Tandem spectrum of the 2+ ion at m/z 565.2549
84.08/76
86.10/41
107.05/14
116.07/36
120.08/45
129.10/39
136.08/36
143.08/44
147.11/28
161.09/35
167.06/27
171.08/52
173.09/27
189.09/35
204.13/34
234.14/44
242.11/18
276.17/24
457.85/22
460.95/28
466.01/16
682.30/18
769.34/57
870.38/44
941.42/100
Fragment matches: 147.11: y_1 +K, 204.13: y_2 +G, 682.30: y_6, 769.34: y_7 +S, 870.38: y_8 +T, 941.42: y_9 +A, 189.09: b_2 +ST, 129.10: y_1-H2O, 171.08: b_2-H2O, 242.11: b_3-H2O, 161.09: a_2, 173.09: internal-TA, 84.08: imm(K-NH3), 120.08: imm(F)
Shortlist: {"STATSTDFDGK": "99%"}
Elemental formula: C46H72N12O21; Explained intensity: 65%; Backbone bonds with an ion: 6 of 10; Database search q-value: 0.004; Measured neutral mass: 1128.495 Da

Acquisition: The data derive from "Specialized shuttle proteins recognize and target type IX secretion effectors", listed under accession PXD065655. The sample was prepared from Flavobacterium johnsoniae. Experimental condition: strain: CJ1827 (streptomycin-resistant derivative of ATCC 17061); material: cell lysate; medium: Casitone Yeast Extract (CYE); extract: anti-GFP co-immunoprecipitation after DSSO cross-linking. Protein digestion was performed with trypsin. Recorded on Q Exactive Plus. Fragments with a clear isotope pattern were recalculated as singly charged ions.